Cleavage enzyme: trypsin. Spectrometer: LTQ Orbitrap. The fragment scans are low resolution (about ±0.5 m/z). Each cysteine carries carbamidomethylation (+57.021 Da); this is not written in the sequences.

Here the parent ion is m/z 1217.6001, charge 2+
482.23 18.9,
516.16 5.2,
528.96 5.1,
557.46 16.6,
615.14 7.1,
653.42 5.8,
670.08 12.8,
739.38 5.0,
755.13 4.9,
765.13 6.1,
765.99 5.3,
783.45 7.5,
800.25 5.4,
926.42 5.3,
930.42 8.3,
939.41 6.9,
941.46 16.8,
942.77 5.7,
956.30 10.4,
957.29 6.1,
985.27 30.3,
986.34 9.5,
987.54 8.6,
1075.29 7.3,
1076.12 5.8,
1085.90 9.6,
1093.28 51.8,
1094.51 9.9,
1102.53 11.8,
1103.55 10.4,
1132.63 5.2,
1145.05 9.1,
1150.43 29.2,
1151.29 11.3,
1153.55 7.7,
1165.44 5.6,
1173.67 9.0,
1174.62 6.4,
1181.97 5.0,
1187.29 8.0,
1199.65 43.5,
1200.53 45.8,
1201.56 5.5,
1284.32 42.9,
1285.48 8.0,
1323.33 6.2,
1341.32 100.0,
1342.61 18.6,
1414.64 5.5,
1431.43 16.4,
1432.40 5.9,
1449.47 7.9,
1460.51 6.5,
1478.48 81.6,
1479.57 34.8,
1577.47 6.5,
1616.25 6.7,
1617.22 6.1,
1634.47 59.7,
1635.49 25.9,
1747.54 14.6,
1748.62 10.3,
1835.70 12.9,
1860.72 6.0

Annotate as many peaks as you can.
985.27  y8
1187.29  y10 +TT
1284.32  y11 +P
1341.32  y12 +G
1478.48  y13 +H
1577.47  y14 +V
1634.47  y15 +G
1747.54  y16 +I
1860.72  y17 +L
1153.55  y21^2+
1181.97  y22^2+ +G
800.25  b8
956.30  b10 +GV
1093.28  b11 +H
1150.43  b12 +G
1449.47  b15 +PTT
1835.70  b18 +PCE
1323.33  y12-H2O
1460.51  y13-H2O
670.08  b7-NH3
939.41  b10-NH3
1075.29  b11-H2O
1431.43  b15-H2O
957.29  b10 iso1
986.34  y8 iso1
1076.12  b11-H2O iso1
1151.29  b12 iso1
1285.48  y11 iso1
1479.57  y13 iso1
1635.49  y15 iso1
1748.62  y16 iso1

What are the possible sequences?
1. AGSNMLLIGVHGPTTPCEEVSMK[+6.0201], probability 99%

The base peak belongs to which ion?
Ion: y12. m/z: 1341.32. Corresponds to the last 12 residues (GPTTPCEEVSMK), charge 1+.

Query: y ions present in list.
y8, y10, y11, y12, y13, y14, y15, y16, y17, y21 and y22.

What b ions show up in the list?
b8, b10, b11, b12, b15 and b18.